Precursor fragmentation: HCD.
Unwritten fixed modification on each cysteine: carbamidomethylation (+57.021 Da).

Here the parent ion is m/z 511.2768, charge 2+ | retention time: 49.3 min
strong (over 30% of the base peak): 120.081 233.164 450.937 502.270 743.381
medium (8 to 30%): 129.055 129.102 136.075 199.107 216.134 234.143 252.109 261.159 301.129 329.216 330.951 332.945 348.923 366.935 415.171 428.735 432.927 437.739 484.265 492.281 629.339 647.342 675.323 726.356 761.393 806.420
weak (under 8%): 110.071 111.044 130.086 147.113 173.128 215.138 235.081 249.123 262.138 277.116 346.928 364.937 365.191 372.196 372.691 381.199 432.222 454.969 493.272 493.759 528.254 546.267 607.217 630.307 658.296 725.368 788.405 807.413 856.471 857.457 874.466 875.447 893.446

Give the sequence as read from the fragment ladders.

A neutral mass of 1020.539 Da follows from the precursor at m/z 511.2768 with charge 2+.

With water plus a proton (19.018) as the starting point, the y ladder from the C-terminus reads:
y1 147.113: +128.095 = K
y2 234.143: +87.030 = S
y(n) 647.342: +413.199 = a gap, left open
y(n) 761.393: +114.051 = N
y(n) 874.466: +113.073 = L/I
Between the last y ion and the whole peptide (MH+): 147.08 = F

From the N-terminus, the b series, with one proton (1.007) as its origin:
b2 261.159: +260.152 = a gap that could be F + L/I
b(n) 675.323: +414.164 = a gap, left open
b(n) 788.405: +113.082 = L/I
b(n) 875.447: +87.042 = S
Remainder from the last b ion to MH+ minus water: 128.09 = K

Joining the ladders at b 675.323 and y 647.342: 300.11 = a gap that could be H + Y, or N + W

These singly charged ions give only part of the sequence: FLN<gap 300.11>LSK. Read L as L or I.

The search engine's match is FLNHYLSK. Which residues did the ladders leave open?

300.11 = HY (calculated 300.122)
Total: 1020.539 Da calculated, 1020.539 Da from the precursor.

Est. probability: 99%
Peak assignments: y1+ at 147.113, y2+ at 234.143, y5+ at 647.342, y6+ at 761.393, y6++ at 381.199, y7+ at 874.466, y7++ at 437.739, b2+ at 261.159, b5+ at 675.323, b6+ at 788.405, b7+ at 875.447, y1-H2O+ at 129.102, y1-NH3+ at 130.086, y2-H2O+ at 216.134, y3-H2O+ at 329.216, y4-H2O+ at 492.281, y4-NH3+ at 493.272, y5-H2O+ at 629.339, y6-H2O+ at 743.381, y6-H2O++ at 372.196, y6-NH3++ at 372.691, y7-H2O+ at 856.471, y7-NH3+ at 857.457, y7-H2O++ at 428.735, b5-NH3+ at 658.296, a2+ at 233.164, parent-H2O++ at 502.270, internal NH at 252.109, internal HY at 301.129, internal LNH at 365.191, internal NHY at 415.171, internal LNHY at 528.254, H immonium at 110.071, F immonium at 120.081, Y immonium at 136.075